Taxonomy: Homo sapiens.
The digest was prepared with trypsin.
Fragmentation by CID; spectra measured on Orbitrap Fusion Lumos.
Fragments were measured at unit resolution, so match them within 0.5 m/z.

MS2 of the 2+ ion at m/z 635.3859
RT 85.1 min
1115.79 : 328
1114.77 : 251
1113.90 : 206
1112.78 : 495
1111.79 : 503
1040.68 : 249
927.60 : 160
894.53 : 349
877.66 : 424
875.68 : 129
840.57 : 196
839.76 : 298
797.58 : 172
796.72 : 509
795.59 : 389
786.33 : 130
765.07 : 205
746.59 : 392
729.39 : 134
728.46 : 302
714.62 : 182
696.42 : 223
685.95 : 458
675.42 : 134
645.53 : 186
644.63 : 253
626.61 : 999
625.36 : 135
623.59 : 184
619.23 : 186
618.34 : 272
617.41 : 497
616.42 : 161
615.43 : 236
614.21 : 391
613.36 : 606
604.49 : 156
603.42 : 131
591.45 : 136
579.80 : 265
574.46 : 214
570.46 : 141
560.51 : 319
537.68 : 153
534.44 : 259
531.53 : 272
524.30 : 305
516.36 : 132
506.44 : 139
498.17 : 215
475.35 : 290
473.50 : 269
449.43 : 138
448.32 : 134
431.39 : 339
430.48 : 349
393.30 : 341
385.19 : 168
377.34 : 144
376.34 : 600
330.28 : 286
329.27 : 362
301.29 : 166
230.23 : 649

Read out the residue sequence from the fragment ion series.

Neutral precursor mass: 1268.757 Da, from m/z 635.3859 at charge 2+.

Beginning at water plus a proton (19.018), read the y ions from the C-terminus:
y1 376.34: +357.32 = K(+229.16)
y2 475.35: +99.01 = V
y3 574.46: +99.11 = V
y4 645.53: +71.07 = A
y5 746.59: +101.06 = T
y6 877.66: +131.07 = M
Interval from the last y ion to the full peptide (MH+): 392.10 = Y with the terminal +229.16

b series read N-terminus first; origin at a proton (1.007):
b1 393.30: +392.29 = Y with the terminal +229.16
b2 524.30: +131.00 = M
b3 625.36: +101.06 = T
b4 696.42: +71.06 = A
b5 795.59: +99.17 = V
b6 894.53: +98.94 = V
The gap from the last b ion to the whole peptide (MH+, less water) is 357.22, which corresponds to K(+229.16)

The sequence assigned to this spectrum is (+229.16)-YMTAVVK(+229.16), and its computed mass is 1268.757 Da.

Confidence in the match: almost certain
Explained peaks: 376.34 is y1 +K(+229.16) | 475.35 is y2 +V | 574.46 is y3 +V | 645.53 is y4 +A | 746.59 is y5 +T | 877.66 is y6 +M | 393.30 is b1 +(+229.16)-Y | 524.30 is b2 +M | 625.36 is b3 +T | 696.42 is b4 +A | 795.59 is b5 +V | 894.53 is b6 +V | 626.61 is precursor-H2O++ | 377.34 is y1 M+1